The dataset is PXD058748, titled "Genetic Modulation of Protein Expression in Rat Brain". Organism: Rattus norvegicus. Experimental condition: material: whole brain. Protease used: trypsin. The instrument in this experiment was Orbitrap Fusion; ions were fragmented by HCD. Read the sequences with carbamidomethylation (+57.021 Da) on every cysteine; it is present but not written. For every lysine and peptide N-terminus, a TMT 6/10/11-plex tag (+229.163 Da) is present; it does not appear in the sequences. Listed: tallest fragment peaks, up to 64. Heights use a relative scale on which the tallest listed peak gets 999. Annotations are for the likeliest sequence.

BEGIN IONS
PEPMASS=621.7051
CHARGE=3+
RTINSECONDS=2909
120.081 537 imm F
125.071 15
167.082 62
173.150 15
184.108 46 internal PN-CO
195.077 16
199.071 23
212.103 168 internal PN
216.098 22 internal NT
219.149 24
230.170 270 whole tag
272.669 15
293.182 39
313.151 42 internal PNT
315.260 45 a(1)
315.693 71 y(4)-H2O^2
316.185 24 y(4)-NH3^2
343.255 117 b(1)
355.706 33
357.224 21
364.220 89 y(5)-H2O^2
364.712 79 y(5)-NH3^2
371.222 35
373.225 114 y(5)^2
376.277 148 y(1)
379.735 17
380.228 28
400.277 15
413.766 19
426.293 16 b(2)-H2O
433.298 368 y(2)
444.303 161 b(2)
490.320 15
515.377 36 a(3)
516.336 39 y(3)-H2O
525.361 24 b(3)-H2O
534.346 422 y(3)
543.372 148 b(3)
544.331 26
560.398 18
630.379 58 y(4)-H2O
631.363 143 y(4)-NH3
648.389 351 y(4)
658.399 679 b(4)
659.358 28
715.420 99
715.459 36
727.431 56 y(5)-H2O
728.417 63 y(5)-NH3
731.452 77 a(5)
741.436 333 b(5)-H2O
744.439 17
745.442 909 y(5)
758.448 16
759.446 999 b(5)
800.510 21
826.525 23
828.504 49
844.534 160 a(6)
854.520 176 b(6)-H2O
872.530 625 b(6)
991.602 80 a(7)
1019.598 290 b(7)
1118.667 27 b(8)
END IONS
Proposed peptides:
1. LTVDTIFVPNTGK (very strong, 99%)
Calculated monoisotopic mass: 1862.0919 Da
Explained intensity: 92%
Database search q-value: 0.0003
Protein match: Non-selective voltage-gated ion channel VDAC3 (Vdac3, Q9R1Z0)
Residues: 97-109
Organism: Rattus norvegicus
Observed mass: 1862.093 Da